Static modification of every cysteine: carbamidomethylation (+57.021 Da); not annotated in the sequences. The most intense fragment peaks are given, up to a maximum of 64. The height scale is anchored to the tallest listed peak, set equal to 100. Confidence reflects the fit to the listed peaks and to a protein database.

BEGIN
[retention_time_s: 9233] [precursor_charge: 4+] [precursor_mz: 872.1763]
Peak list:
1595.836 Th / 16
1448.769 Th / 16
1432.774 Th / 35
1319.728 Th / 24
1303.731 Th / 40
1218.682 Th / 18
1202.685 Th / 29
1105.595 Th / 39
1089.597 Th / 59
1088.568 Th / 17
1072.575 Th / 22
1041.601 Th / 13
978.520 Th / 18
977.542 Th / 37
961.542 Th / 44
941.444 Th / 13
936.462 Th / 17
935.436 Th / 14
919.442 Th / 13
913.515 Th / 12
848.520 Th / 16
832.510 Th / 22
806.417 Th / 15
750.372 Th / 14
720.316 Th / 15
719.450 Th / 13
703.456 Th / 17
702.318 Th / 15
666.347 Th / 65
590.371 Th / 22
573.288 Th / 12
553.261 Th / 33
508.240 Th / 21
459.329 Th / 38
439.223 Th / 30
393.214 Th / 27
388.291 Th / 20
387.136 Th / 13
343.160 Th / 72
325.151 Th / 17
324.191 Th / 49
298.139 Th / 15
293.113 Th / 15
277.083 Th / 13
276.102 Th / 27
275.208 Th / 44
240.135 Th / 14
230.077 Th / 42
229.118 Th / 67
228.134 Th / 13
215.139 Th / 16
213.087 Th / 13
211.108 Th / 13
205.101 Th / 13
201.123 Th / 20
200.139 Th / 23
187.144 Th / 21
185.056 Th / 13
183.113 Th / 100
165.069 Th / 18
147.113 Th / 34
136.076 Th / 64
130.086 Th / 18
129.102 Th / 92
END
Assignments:
y1 +K 147.11
y2 +K 275.21
y3 +L 388.29
y4 +A 459.33
y5 +M 590.37
y6 +L 703.46
y8 +EE 961.54
y9 +Q 1089.60
y10 +L 1202.69
y11 +T 1303.73
y12 +E 1432.77
y13 +Y 1595.84
b2 +[Gln->pyro-Glu]-QV 211.11
b3 +L 324.19
b4 +D 439.22
b5 +N 553.26
b6 +L 666.35
y1-18 129.10
y1-17 130.09
y9-17 1072.58
b7-17 750.37
a2 183.11
internal LT-28 187.14
internal NL-28 200.14
internal LD-28 201.12
internal LT 215.14
internal NL 228.13
internal LD 229.12
internal DN 230.08
internal M[Oxidation]Q 276.10
internal YE 293.11
internal LDN 343.16
Imm-Y 136.08
Possible peptides: {"[Gln->pyro-Glu]-QVLDNLTM[Oxidation]EKSDLEM[Oxidation]QYETLQEELMALKK": 0.98}
Share of listed intensity explained: 69%
Species: Homo sapiens
Neutral mass: 3484.676 Da
Order taken from the database: Q1-V2, T7-Q16

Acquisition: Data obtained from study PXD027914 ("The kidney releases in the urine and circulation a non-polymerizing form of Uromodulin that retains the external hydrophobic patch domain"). The sample comes from Homo sapiens. Experimental condition: material: urine; method: Orbitrap Exploris 480, FAIMS 3 compensation voltages, 180 min gradient. Digestion was done with trypsin. Fragmentation by HCD.